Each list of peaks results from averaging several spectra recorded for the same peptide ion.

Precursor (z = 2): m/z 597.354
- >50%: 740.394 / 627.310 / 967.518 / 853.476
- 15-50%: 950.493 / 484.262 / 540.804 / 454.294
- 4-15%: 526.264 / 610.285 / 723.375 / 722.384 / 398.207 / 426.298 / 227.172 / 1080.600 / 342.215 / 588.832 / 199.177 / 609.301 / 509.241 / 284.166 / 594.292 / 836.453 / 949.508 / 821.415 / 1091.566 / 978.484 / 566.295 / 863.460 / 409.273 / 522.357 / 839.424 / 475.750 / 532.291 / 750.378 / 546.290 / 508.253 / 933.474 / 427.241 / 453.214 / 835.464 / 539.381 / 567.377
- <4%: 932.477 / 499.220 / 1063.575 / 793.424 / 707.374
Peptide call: LLNLLTQNHK (99%)
Formula: C53H92N16O15 | Intensity explained: 84%
Peak annotations: y2 = 284.17, y3 = 398.21, y4 = 526.26, y5 = 627.31, y6 = 740.39, y7 = 853.48, y7²⁺ = 427.24, y8 = 967.52, y8²⁺ = 484.26, y9 = 1080.60, y9²⁺ = 540.80, b2 = 227.17, b4 = 454.29, b5 = 567.38, y4-H2O = 508.25, y4-NH3 = 509.24, y5-H2O = 609.30, y5-NH3 = 610.29, y6-H2O = 722.38, y7-H2O = 835.46, y7-NH3 = 836.45, y8-H2O = 949.51, y8-NH3 = 950.49, y8-NH3²⁺ = 475.75, y9-NH3 = 1063.58, y9-NH3²⁺ = 532.29, a2 = 199.18, a4 = 426.30, a5 = 539.38, precursor-NH3²⁺ = 588.83

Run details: The sample was obtained from Zea mays. Tandem mass spectra were obtained by CID.